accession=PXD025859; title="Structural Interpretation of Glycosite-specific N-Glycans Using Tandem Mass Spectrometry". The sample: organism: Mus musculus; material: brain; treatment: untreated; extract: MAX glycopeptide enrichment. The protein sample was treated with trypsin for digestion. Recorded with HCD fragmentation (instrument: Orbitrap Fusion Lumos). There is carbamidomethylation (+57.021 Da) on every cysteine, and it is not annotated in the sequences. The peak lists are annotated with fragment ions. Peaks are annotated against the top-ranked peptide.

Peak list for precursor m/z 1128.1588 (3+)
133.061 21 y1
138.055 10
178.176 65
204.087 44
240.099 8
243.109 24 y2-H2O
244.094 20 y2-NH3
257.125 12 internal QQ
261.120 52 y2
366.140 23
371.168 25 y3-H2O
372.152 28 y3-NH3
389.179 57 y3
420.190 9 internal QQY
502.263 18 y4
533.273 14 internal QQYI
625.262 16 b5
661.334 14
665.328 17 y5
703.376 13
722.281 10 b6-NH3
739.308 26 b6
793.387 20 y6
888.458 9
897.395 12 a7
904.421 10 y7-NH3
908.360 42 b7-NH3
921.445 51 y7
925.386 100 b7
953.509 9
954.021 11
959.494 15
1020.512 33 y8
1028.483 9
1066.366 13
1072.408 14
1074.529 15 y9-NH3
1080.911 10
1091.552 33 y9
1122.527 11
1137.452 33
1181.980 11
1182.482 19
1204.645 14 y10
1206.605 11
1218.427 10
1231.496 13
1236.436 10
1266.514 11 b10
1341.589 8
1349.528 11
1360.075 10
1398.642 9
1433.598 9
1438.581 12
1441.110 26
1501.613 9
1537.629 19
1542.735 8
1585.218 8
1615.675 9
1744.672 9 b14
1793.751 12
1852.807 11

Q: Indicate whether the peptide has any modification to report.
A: No modifications to list.

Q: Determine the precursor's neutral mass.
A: That works out to 3381.455 Da: (m/z − 1.00728) × 3.

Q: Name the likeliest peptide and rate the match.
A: AQDFYNWPDESFDEMDSTLAVQQYIQQN, probability 99%

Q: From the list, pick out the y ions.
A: y1, y2, y3, y4, y5, y6, y7, y8, y9 and y10.